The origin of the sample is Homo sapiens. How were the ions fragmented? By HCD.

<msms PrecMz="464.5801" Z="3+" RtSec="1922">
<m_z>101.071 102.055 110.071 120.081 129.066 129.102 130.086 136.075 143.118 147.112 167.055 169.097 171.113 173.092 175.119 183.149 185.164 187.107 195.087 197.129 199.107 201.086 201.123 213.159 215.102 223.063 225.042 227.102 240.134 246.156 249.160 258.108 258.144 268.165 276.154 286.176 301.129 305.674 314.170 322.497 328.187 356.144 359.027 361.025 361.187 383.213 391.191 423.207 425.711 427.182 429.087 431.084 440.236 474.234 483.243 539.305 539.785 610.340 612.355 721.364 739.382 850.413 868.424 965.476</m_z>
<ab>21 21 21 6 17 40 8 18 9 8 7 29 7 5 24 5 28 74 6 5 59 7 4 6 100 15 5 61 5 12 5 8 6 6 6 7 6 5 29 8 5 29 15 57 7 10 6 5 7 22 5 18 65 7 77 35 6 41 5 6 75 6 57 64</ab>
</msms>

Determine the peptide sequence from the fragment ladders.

The precursor m/z of 464.5801 at charge 3+ translates to a neutral mass of 1390.718 Da.

For the y series, read from the C-terminus and start from water plus a proton (19.018):
y1 175.119: +156.101 = R
y2 246.156: +71.037 = A
y3 383.213: +137.057 = H
y4 440.236: +57.023 = G
y5 539.305: +99.069 = V
y6 610.340: +71.035 = A
y7 739.382: +129.042 = E
y8 868.424: +129.042 = E
y9 965.476: +97.052 = P
Remaining mass between the last y ion and MH+: 426.25 = an open gap

b ladder as read from the N-terminus, with a proton (1.007) as the base:
b2 215.102: +214.095 = a gap that could be D + V
b3 314.170: +99.068 = V

Joining the ladders at b 314.170 and y 965.476: 113.09 = L/I

Partial sequence: <214.095>VLPEEAVGHAR. Any L could be I.

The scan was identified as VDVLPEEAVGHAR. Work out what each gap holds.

214.095 = VD (calculated 214.095)
Peptide mass: 1390.720 Da (calculated).

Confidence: 99%
Peak labels: 102.055 immonium E; 110.071 immonium H; 143.118 int. AV-CO; 171.113 int. AV; 173.092 int. EA-CO; 175.119 y1; 185.164 int. VL-CO; 187.107 a2; 195.087 int. GH; 199.107 int. PE-CO; 201.086 int. EA; 213.159 int. VL; 215.102 b2; 227.102 int. PE; 246.156 y2; 286.176 a3; 305.674 y6++; 314.170 b3; 328.187 int. DVL; 356.144 int. PEE; 361.187 y7-H2O++; 383.213 y3; 423.207 y4-NH3; 425.711 y8-H2O++; 427.182 int. PEEA; 440.236 y4; 474.234 y9-H2O++; 483.243 y9++; 539.305 y5; 539.785 y10++; 610.340 y6; 739.382 y7; 850.413 y8-H2O; 868.424 y8; 965.476 y9